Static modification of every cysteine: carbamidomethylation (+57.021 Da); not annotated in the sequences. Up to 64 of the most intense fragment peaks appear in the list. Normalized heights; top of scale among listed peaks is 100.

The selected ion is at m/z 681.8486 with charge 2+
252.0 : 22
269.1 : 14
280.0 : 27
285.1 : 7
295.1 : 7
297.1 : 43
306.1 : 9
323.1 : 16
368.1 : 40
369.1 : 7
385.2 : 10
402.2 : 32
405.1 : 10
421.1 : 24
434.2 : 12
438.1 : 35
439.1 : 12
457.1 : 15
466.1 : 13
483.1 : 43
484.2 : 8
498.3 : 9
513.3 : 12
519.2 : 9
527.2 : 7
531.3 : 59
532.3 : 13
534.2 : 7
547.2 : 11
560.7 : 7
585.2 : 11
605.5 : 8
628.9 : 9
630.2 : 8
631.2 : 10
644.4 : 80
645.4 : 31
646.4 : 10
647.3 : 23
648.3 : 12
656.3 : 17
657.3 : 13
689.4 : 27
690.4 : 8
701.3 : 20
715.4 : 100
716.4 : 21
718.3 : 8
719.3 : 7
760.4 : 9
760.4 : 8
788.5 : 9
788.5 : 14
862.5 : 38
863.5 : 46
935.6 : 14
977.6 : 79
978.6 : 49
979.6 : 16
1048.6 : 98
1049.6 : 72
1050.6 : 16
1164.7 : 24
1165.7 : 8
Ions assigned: nothing assigned
Call: none found

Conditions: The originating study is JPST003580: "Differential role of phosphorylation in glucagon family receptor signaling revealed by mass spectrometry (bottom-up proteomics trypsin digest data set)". Sample from Homo sapiens. Sample details: strain: FreeStyle 293-F; material: cells; treatment: vehicle (DMSO); time: 10 min. Peptides were produced with trypsin as the protease. Fragment masses are of low resolution, good to about 0.5 m/z.